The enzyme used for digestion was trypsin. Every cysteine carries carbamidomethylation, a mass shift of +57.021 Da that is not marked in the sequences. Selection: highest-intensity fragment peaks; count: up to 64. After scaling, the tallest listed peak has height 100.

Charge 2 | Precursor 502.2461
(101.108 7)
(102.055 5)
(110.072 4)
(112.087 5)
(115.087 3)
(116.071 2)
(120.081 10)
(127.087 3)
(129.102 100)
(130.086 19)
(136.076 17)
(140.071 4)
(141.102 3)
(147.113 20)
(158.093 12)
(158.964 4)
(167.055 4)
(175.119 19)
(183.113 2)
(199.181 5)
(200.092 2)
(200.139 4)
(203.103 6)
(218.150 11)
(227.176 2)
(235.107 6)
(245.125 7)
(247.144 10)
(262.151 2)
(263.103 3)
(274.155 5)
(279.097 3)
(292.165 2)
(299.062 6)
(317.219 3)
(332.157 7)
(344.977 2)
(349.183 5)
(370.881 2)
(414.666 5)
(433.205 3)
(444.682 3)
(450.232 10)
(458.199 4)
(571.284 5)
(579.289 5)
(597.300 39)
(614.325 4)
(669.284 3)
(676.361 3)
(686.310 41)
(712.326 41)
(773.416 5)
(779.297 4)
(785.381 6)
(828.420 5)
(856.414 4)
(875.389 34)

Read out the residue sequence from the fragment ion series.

The neutral mass is 1002.478 Da for the 2+ precursor at m/z 502.2461.

y ions: C-terminus first, starting mass water plus a proton (19.018):
y1 175.119: +156.101 = R
y2 262.151: +87.032 = S
y3 349.183: +87.032 = S
y4 450.232: +101.049 = T
y5 597.300: +147.068 = F
y6 712.326: +115.026 = D
y7 875.389: +163.063 = Y
How far from the last y ion to MH+? 128.10 = K

Matched to KYDFTSSR, 1002.477 Da calc.

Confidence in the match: confident, 99%
Assignments: 101.108 (a1+); 112.087 (imm. R-NH3); 120.081 (imm. F); 136.076 (imm. Y); 158.093 (y1-NH3+); 175.119 (y1+); 235.107 (int. DF-CO); 245.125 (y2-NH3+); 262.151 (y2+); 263.103 (int. DF); 274.155 (b2-H2O+); 279.097 (int. YD); 292.165 (b2+); 332.157 (y3-NH3+); 349.183 (y3+); 433.205 (y4-NH3+); 450.232 (y4+); 579.289 (y5-H2O+); 597.300 (y5+); 712.326 (y6+); 875.389 (y7+)